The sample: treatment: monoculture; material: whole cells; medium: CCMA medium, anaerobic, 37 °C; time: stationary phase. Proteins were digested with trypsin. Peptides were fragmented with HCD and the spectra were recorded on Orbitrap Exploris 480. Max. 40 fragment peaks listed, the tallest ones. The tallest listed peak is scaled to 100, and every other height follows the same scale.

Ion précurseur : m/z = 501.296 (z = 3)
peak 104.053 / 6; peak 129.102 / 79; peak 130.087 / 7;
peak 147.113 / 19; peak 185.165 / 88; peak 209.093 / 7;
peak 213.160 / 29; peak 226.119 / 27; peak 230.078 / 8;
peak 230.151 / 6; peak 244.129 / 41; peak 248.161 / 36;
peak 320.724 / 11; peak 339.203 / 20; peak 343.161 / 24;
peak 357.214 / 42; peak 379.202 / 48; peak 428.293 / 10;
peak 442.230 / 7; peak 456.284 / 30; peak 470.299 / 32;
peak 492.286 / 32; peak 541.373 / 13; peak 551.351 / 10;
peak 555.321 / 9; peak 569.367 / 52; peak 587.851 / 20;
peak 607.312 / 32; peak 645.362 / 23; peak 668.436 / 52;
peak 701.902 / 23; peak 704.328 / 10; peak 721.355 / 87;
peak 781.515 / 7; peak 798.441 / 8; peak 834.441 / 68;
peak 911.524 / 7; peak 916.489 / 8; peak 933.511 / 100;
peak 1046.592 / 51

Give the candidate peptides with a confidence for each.
1. VLDKIVINDIMTK, 99%

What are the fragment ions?
imm M	104.05
y1-H2O	129.10
y1-NH3	130.09
y1	147.11
a2	185.17
b2	213.16
int(ND)	230.08
y2-H2O	230.15
int(DK)	244.13
y2	248.16
int(IND)	343.16
int(LDK)	357.21
y3	379.20
int(VIND)	442.23
b4	456.28
int(LDKI)	470.30
y4	492.29
a5	541.37
b5-H2O	551.35
b5	569.37
y10++	587.85
y5	607.31
y11++	645.36
b6	668.44
y12++	701.90
y6-NH3	704.33
y6	721.36
b7	781.52
y7	834.44
y8-NH3	916.49
y8	933.51
y9	1046.59

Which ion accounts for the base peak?
At m/z 933.511: y8, corresponding to the last 8 residues (VINDIMTK), charge 1+.

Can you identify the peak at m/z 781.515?
The peak at m/z 781.515 comes from b7, that is, the first 7 residues (VLDKIVI), charge 1+.

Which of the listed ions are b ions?
b2, b4, b5, b6 and b7.